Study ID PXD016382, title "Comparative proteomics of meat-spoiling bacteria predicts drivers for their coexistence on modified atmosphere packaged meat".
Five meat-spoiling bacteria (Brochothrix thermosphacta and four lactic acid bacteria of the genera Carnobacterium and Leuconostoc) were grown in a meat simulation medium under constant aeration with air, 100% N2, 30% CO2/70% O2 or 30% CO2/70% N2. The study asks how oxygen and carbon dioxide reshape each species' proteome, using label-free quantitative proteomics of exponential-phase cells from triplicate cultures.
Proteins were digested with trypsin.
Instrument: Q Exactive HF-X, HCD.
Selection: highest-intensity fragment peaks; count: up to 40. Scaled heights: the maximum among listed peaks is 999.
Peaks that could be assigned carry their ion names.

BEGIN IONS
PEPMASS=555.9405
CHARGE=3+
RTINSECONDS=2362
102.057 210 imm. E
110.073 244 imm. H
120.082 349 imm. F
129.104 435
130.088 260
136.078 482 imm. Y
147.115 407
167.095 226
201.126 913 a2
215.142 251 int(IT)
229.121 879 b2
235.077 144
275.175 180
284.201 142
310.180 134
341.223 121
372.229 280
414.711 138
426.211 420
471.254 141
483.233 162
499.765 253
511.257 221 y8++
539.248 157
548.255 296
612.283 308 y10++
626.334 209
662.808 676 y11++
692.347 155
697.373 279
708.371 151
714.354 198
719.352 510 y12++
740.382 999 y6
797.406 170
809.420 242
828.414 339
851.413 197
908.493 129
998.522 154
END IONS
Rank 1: VEITSDSH(cam)PFYTGR - 35%